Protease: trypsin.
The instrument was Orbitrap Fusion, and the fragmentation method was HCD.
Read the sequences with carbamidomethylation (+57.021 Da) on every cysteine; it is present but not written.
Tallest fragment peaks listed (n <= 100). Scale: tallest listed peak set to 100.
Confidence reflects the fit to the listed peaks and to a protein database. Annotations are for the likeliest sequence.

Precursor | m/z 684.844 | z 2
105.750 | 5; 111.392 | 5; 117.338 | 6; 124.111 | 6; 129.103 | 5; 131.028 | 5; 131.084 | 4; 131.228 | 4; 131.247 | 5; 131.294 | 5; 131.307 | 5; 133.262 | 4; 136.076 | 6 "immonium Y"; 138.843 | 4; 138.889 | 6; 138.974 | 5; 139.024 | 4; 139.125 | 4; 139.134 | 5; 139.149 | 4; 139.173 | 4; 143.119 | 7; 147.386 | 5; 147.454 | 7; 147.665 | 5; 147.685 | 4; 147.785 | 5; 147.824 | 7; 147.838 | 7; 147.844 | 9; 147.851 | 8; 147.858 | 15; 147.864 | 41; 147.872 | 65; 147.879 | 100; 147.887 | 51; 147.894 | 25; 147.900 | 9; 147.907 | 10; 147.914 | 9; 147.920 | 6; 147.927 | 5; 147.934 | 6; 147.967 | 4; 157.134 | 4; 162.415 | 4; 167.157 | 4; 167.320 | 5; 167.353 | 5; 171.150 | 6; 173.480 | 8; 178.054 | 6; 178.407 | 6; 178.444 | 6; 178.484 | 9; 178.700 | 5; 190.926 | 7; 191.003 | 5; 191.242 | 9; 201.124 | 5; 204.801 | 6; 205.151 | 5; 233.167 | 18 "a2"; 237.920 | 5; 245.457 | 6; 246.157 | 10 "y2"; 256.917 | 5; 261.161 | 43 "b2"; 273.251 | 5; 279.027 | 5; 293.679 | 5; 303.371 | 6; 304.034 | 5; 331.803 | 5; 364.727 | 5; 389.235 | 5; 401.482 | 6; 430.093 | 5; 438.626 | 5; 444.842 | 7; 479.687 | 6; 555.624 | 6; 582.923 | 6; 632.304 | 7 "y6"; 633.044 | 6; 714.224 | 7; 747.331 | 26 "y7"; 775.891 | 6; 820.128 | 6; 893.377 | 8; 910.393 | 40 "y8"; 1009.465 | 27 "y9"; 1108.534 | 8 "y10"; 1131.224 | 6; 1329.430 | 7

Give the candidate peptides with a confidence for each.
LFVVYN(+0.98)GVDDAR
Probability correct: 0.98

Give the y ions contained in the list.
y2, y6, y7, y8, y9 and y10.